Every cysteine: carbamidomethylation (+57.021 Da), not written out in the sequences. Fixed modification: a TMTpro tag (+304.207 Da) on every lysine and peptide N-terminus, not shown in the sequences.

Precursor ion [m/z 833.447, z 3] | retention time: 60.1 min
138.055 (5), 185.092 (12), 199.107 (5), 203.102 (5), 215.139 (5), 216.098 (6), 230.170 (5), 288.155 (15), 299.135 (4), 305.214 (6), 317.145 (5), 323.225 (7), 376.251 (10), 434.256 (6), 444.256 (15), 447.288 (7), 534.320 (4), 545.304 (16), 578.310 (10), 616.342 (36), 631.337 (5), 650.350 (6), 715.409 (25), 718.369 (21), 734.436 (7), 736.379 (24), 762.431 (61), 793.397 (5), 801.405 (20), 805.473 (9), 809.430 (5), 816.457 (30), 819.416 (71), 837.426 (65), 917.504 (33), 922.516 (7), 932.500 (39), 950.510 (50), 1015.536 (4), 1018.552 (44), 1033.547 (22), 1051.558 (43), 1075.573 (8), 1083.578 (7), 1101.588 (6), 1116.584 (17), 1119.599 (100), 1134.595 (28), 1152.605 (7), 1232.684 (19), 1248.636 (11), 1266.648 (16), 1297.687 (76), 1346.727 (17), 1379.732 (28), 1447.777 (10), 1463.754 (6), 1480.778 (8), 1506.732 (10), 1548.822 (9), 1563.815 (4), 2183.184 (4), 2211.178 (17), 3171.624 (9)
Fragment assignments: 1119.599 [y11], 819.416 [b6-H2O], 837.426 [b6], 950.510 [b7], 1018.552 [y10], 1051.558 [b8], 932.500 [b7-H2O], 616.342 [y6], 917.504 [y9], 816.457 [y8], 1134.595 [b9-H2O], 1379.732 [b11], 715.409 [y7], 736.379 [b5], 1033.547 [b8-H2O], 718.369 [b5-H2O], 1232.684 [y12], 1346.727 [y13], 2211.178 [b19], 1266.648 [b10], 545.304 [y5], 288.155 [y3], 444.256 [y4], 185.092 [int TT-H2O], 1248.636 [b10-H2O], 578.310 [b3], 1447.777 [y14], 1548.822 [y15], 1480.778 [b12], 1152.605 [b9], 922.516 [a7], 1101.588 [y11-H2O], 1463.754 [b12-NH3], 216.098 [int TN], 434.256 [b1], 305.214 [whole tag], 199.107 [int PT], 809.430 [a6], 631.337 [b4-H2O], 317.145 [int TTN], 203.102 [int TT], 215.139 [int TI], 299.135 [int TTN-H2O], 1563.815 [b13-H2O], 2183.184 [a19]
Sequence: EGSASTITTNITTTTVATRPTA, firm
Modifications: only the fixed ones | Theoretical neutral mass: 2497.3196 Da | Intensity explained: 77% | Protein: IQ motif and SEC7 domain-containing protein 3 (Iqsec3, A6ILC8) | Species: Rattus norvegicus

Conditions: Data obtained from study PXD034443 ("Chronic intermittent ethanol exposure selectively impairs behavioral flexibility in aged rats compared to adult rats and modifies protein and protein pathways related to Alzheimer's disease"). The sample material stems from Rattus norvegicus. Experimental condition: material: hippocampus; time: aged (70 weeks old at start); tmt mix: ethanol gavage and water gavage rats; fraction: 21. Cleaved with trypsin. These spectra were measured on Q Exactive HF.